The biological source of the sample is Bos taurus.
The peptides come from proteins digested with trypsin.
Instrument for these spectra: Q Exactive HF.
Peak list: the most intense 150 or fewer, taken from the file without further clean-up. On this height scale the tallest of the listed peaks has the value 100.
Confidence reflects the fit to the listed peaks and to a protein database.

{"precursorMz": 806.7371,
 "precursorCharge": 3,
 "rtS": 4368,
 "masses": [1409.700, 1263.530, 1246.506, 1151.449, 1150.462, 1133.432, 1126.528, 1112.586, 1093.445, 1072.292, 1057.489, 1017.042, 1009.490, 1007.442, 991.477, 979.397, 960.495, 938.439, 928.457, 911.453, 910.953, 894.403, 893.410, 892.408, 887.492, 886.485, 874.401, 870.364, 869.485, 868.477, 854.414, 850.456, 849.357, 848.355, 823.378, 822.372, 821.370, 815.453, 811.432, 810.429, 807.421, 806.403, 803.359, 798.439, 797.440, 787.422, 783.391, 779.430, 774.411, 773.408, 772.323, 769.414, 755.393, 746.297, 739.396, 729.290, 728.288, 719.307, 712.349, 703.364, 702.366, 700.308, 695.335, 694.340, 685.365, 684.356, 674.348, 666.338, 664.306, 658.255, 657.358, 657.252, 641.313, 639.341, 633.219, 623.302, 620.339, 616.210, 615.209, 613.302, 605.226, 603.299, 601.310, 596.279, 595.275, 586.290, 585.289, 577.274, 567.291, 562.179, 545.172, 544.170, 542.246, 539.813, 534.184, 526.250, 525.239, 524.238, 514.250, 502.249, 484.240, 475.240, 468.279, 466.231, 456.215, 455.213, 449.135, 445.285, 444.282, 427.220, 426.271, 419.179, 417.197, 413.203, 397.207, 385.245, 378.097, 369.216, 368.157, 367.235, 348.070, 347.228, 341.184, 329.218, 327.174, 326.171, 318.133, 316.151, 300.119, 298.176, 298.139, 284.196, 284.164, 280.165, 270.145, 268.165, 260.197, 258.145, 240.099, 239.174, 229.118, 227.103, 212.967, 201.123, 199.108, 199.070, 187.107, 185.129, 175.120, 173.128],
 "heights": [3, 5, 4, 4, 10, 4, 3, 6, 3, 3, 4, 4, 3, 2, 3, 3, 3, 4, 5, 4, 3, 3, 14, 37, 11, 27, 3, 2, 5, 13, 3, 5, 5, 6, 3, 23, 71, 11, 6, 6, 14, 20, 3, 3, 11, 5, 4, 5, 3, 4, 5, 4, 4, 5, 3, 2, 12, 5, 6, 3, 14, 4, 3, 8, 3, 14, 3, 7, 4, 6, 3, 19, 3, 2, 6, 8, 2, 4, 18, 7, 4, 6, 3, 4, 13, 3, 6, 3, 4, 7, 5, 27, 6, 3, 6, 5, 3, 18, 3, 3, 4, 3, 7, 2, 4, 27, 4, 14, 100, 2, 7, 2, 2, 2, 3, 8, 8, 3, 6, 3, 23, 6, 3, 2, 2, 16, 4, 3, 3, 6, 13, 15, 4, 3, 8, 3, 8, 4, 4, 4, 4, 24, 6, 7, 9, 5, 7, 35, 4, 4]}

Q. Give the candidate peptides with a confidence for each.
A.
1. AIVTTDTLAPEVESVAPEC[Trioxidation]PSLK - fairly confident

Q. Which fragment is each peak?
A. [(260.197, "y2+"), (347.228, "y3+"), (444.282, "y4+"), (595.275, "y5+"), (298.139, "y5++"), (821.370, "y7+"), (892.408, "y8+"), (991.477, "y9+"), (185.129, "b2+"), (284.196, "b3+"), (385.245, "b4+"), (702.366, "b7+"), (815.453, "b8+"), (886.485, "b9+"), (1112.586, "b11+"), (329.218, "y3-H2O+"), (426.271, "y4-H2O+"), (803.359, "y7-H2O+"), (874.401, "y8-H2O+"), (367.235, "b4-H2O+"), (468.279, "b5-H2O+"), (684.356, "b7-H2O+"), (797.440, "b8-H2O+"), (868.477, "b9-H2O+"), (173.128, "internal-VT-CO"), (187.107, "internal-SV"), (199.108, "internal-PE-CO"), (201.123, "internal-VT"), (227.103, "internal-PE"), (229.118, "internal-EV"), (258.145, "internal-SVA"), (268.165, "internal-VAP"), (280.165, "internal-PSL-H2O"), (298.176, "internal-PSL"), (316.151, "internal-VES"), (326.171, "internal-PEV"), (378.097, "internal-PEC[Trioxidation]"), (397.207, "internal-APEV"), (417.197, "internal-VTTD"), (419.179, "internal-TTDT"), (449.135, "internal-APEC[Trioxidation]"), (455.213, "internal-PEVE"), (542.246, "internal-PEVES"), (562.179, "internal-PEC[Trioxidation]PS"), (641.313, "internal-PEVESV"), (327.174, "internal-PEV M+1"), (445.285, "y4+ M+1"), (456.215, "internal-PEVE M+1"), (596.279, "y5+ M+1"), (685.365, "b7-H2O+ M+1"), (703.364, "b7+ M+1"), (798.439, "b8-H2O+ M+1"), (822.372, "y7+ M+1"), (823.378, "y7+ M+2"), (869.485, "b9-H2O+ M+1"), (887.492, "b9+ M+1"), (893.410, "y8+ M+1")]

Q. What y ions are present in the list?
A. y2, y3, y4, y5, y7, y8 and y9.

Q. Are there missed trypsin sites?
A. The peptide contains none.

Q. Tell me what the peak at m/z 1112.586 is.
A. The peak at m/z 1112.586 is assigned to b11+, which represents the first 11 residues (AIVTTDTLAPE), charge 1+.

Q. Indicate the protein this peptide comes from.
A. Acyl-coenzyme A synthetase ACSM1, mitochondrial (ACSM1, Q9BEA2), residues 161 to 183.